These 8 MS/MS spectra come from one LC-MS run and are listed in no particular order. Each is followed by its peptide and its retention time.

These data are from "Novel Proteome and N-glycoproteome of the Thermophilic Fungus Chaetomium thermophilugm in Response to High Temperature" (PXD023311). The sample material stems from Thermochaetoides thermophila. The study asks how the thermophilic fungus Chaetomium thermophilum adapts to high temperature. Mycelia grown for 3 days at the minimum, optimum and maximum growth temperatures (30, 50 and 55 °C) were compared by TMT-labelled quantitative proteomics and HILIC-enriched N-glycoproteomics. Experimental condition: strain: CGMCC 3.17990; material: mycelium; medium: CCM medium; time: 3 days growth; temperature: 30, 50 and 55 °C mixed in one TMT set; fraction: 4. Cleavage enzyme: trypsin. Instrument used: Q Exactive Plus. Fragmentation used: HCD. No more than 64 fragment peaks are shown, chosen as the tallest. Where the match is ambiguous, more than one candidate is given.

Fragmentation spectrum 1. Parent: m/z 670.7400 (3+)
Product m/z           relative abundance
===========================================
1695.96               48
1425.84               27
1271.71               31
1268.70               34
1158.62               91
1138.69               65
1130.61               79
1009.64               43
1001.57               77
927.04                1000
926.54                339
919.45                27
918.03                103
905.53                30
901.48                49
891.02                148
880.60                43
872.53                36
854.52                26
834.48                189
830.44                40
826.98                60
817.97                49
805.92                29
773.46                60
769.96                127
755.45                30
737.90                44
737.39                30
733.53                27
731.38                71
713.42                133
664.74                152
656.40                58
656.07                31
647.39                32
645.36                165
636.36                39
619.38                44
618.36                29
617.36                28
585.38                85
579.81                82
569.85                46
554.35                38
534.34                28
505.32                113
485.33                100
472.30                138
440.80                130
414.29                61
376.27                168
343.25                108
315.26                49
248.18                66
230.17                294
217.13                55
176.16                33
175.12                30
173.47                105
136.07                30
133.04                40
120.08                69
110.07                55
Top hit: (tmt)-LEISTVEEFK(tmt)K(tmt) [very high]
Annotated peaks: 120.08 [immonium F] | 230.17 [whole tag] | 315.26 [a1] | 343.25 [b1] | 376.27 [y1] | 440.80 [y3(2+)] | 472.30 [b2] | 505.32 [y4(2+)] | 569.85 [y5(2+)] | 585.38 [b3] | 619.38 [y6(2+)] | 664.74 [precursor-H2O(3+)] | 713.42 [y8(2+)] | 733.53 [y2] | 755.45 [b5-H2O] | 769.96 [y9(2+)] | 773.46 [b5] | 817.97 [b10(2+)] | 834.48 [y10(2+)] | 854.52 [b6-H2O] | 872.53 [b6] | 880.60 [y3] | 1001.57 [b7] | 1009.64 [y4] | 1130.61 [b8] | 1138.69 [y5] | 1425.84 [y8]
RT (min): 25.7

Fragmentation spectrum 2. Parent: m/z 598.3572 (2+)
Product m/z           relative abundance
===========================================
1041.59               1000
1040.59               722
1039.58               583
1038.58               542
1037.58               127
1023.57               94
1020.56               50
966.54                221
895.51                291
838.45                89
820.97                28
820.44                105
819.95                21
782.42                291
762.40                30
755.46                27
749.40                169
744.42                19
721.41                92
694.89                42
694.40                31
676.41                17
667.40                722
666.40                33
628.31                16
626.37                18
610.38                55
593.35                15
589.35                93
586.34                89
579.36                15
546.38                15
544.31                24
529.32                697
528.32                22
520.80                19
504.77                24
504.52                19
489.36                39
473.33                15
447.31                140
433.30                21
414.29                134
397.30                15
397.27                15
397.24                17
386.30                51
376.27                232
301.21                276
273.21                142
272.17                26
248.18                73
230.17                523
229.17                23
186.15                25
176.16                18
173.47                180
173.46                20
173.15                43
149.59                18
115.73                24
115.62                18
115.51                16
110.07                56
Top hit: (tmt)-ALDGYAK(tmt) [very high]
Annotated peaks: 230.17 [whole tag] | 273.21 [a1] | 301.21 [b1] | 376.27 [y1] | 386.30 [a2] | 414.29 [b2] | 447.31 [y2] | 529.32 [b3] | 586.34 [b4] | 589.35 [precursor-H2O(2+)] | 593.35 [y3-NH3] | 610.38 [y3] | 667.40 [y4] | 721.41 [a5] | 749.40 [b5] | 782.42 [y5] | 820.44 [b6] | 895.51 [y6]
RT (min): 16.5

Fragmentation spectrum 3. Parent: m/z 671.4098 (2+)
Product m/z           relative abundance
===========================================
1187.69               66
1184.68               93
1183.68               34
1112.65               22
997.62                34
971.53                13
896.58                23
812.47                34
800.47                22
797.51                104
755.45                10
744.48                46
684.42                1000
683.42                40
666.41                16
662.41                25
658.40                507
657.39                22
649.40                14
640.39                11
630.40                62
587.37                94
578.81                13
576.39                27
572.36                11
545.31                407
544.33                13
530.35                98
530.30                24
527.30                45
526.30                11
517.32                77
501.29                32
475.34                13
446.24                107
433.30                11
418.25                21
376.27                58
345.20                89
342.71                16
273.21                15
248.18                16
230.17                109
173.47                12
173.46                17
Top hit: (tmt)-DTVIPGPGK(tmt) [very high]
Annotated peaks: 230.17 [whole tag] | 342.71 [y5(2+)] | 345.20 [b1] | 376.27 [y1] | 418.25 [a2] | 433.30 [y2] | 446.24 [b2] | 517.32 [a3] | 527.30 [b3-H2O] | 530.35 [y3] | 545.31 [b3] | 587.37 [y4] | 630.40 [a4] | 640.39 [b4-H2O] | 658.40 [b4] | 662.41 [precursor-H2O(2+)] | 684.42 [y5] | 755.45 [b5] | 797.51 [y6] | 812.47 [b6] | 896.58 [y7] | 997.62 [y8]
RT (min): 16.7

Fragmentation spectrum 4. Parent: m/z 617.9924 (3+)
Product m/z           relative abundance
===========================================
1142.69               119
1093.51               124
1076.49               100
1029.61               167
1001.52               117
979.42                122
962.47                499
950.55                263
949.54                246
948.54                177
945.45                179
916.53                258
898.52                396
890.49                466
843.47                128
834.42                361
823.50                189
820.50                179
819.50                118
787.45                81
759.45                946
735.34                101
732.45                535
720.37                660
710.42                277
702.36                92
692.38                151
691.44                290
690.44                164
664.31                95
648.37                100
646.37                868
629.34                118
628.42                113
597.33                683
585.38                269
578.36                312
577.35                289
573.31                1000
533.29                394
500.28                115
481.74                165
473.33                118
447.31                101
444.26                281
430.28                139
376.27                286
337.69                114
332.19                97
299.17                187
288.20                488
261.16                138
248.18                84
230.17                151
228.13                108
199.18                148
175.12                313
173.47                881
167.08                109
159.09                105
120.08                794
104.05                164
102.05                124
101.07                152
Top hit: (tmt)-VDEFNQMLLNMIR [very high]
Annotated peaks: 101.07 [immonium Q] | 102.05 [immonium E] | 104.05 [immonium M] | 120.08 [immonium F] | 175.12 [y1] | 228.13 [internal LN] | 230.17 [whole tag] | 288.20 [y2] | 444.26 [b2] | 533.29 [y4] | 573.31 [b3] | 629.34 [y5-NH3] | 646.37 [y5] | 692.38 [a4] | 702.36 [b4-H2O] | 720.37 [b4] | 759.45 [y6] | 834.42 [b5] | 890.49 [y7] | 945.45 [b6-NH3] | 962.47 [b6] | 1001.52 [y8-NH3] | 1076.49 [b7-NH3] | 1093.51 [b7]
RT (min): 36.1

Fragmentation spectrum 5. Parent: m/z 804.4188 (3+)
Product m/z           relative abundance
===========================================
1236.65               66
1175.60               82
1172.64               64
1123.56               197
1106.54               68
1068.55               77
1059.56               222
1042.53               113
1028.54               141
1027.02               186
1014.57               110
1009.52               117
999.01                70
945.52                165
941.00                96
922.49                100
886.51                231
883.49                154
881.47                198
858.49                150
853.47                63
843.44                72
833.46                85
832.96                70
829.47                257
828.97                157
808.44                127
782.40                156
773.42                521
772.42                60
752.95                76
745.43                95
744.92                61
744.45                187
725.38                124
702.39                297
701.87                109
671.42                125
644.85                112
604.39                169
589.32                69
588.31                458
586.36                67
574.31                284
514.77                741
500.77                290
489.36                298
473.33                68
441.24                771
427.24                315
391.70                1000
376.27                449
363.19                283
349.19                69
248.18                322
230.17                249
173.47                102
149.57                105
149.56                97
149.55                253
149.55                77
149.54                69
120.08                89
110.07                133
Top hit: (tmt)-ETGAHGVFFLNSNGM(ox)DIK(tmt) [very high]
Annotated peaks: 110.07 [immonium H] | 120.08 [immonium F] | 230.17 [whole tag] | 363.19 [b5(2+)] | 376.27 [y1] | 391.70 [b6(2+)] | 441.24 [b7(2+)] | 489.36 [y2] | 514.77 [b8(2+)] | 604.39 [y3] | 644.85 [b10(2+)] | 701.87 [b11(2+)] | 725.38 [b5] | 744.45 [y5-CH4SO] | 782.40 [b6] | 808.44 [y5] | 853.47 [a7] | 858.49 [y6-CH4SO] | 881.47 [b7] | 922.49 [y6] | 945.52 [y7-CH4SO] | 1009.52 [y7] | 1027.02 [y17(2+)] | 1028.54 [b8] | 1059.56 [y8-CH4SO] | 1106.54 [y8-NH3] | 1123.56 [y8] | 1172.64 [y9-CH4SO] | 1175.60 [b9] | 1236.65 [y9]
RT (min): 23.2

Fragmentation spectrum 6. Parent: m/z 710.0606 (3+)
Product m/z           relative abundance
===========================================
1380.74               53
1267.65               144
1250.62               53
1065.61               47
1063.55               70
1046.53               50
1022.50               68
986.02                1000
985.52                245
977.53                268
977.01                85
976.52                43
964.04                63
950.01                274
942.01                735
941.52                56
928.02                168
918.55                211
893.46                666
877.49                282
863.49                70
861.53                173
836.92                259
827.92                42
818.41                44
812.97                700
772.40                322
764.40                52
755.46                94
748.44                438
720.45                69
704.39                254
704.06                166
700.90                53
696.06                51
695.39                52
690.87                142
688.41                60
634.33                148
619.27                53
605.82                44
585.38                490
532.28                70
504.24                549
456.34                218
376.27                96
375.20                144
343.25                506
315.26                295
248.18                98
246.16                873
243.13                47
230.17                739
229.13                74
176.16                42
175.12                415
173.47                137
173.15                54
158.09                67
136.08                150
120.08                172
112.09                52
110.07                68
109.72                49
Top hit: (tmt)-IIEYLGFSK(tmt)DEEAR [very high]
Annotated peaks: 112.09 [immonium R-NH3] | 120.08 [immonium F] | 136.08 [immonium Y] | 158.09 [y1-NH3] | 175.12 [y1] | 229.13 [y2-NH3] | 230.17 [whole tag] | 243.13 [internal IE] | 246.16 [y2] | 315.26 [a1] | 343.25 [b1] | 375.20 [y3] | 456.34 [b2] | 504.24 [y4] | 532.28 [y7(2+)] | 585.38 [b3] | 605.82 [y8(2+)] | 619.27 [y5] | 634.33 [y9(2+)] | 690.87 [y10(2+)] | 704.06 [precursor-H2O(3+)] | 704.39 [precursor-H2O(3+) iso1] | 720.45 [a4] | 748.44 [b4] | 755.46 [b9(2+)] | 772.40 [y11(2+)] | 812.97 [b10(2+)] | 827.92 [y12-H2O(2+)] | 836.92 [y12(2+)] | 861.53 [b5] | 877.49 [b11(2+)] | 893.46 [y13(2+)] | 918.55 [b6] | 942.01 [b12(2+)] | 976.52 [y6] | 977.53 [b13(2+)] | 1046.53 [y7-NH3] | 1063.55 [y7] | 1065.61 [b7] | 1250.62 [y9-NH3] | 1267.65 [y9] | 1380.74 [y10]
RT (min): 28.9

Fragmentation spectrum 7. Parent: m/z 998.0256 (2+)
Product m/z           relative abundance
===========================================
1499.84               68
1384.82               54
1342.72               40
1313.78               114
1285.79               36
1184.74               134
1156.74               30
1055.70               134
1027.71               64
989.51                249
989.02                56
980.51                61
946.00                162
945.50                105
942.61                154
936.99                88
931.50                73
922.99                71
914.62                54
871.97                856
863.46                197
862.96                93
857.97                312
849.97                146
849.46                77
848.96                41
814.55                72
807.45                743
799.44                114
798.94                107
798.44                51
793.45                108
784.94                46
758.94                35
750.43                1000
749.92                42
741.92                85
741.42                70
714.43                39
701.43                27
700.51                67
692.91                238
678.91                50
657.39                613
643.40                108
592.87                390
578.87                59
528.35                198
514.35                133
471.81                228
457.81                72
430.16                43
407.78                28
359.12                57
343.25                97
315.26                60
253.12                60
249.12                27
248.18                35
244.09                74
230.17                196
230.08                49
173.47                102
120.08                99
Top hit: (tmt)-IK(tmt)NQIEEADNEFS [very high]
Annotated peaks: 120.08 [immonium F] | 230.08 [internal DN] | 230.17 [whole tag] | 244.09 [internal NE] | 253.12 [y2] | 315.26 [a1] | 343.25 [b1] | 359.12 [internal DNE] | 430.16 [internal EADN] | 592.87 [b6(2+)] | 657.39 [b7(2+)] | 692.91 [b8(2+)] | 700.51 [b2] | 741.42 [b9-H2O(2+)] | 741.92 [b9-NH3(2+)] | 750.43 [b9(2+)] | 798.44 [b10-H2O(2+)] | 798.94 [b10-NH3(2+)] | 799.44 [b10-NH3(2+) iso1] | 807.45 [b10(2+)] | 814.55 [b3] | 862.96 [b11-H2O(2+)] | 863.46 [b11-NH3(2+)] | 871.97 [b11(2+)] | 914.62 [a4] | 936.99 [b12-NH3(2+)] | 942.61 [b4] | 945.50 [b12(2+)] | 946.00 [b12(2+) iso1] | 989.02 [precursor-H2O(2+)] | 989.51 [precursor-NH3(2+)] | 1027.71 [a5] | 1055.70 [b5] | 1156.74 [a6] | 1184.74 [b6] | 1285.79 [a7] | 1313.78 [b7] | 1384.82 [b8] | 1499.84 [b9]
RT (min): 23.9

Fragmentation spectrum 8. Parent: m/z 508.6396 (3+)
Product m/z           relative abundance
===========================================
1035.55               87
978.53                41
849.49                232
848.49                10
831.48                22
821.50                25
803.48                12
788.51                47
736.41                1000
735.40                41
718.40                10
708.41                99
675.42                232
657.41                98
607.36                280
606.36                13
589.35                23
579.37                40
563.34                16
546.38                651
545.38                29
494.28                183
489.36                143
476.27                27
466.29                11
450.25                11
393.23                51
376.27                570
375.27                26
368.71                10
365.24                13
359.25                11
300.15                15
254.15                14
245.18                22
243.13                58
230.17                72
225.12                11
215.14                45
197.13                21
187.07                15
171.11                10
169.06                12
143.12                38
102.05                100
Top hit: (tmt)-YTLELEGLK(tmt) [very high]
Annotated peaks: 102.05 [immonium E] | 143.12 [internal GL-CO] | 169.06 [internal EG-H2O] | 171.11 [internal GL] | 187.07 [internal EG] | 197.13 [internal TL-H2O] | 215.14 [internal TL] | 225.12 [internal LE-H2O] | 230.17 [whole tag] | 243.13 [internal LE] | 245.18 [y2(2+)] | 300.15 [internal LEG] | 359.25 [y1-NH3] | 365.24 [a1] | 376.27 [y1] | 393.23 [b1] | 466.29 [a2] | 476.27 [b2-H2O] | 489.36 [y2] | 494.28 [b2] | 546.38 [y3] | 579.37 [a3] | 589.35 [b3-H2O] | 607.36 [b3] | 657.41 [y4-H2O] | 675.42 [y4] | 708.41 [a4] | 718.40 [b4-H2O] | 736.41 [b4] | 788.51 [y5] | 821.50 [a5] | 831.48 [b5-H2O] | 849.49 [b5] | 978.53 [b6] | 1035.55 [b7]
RT (min): 27.9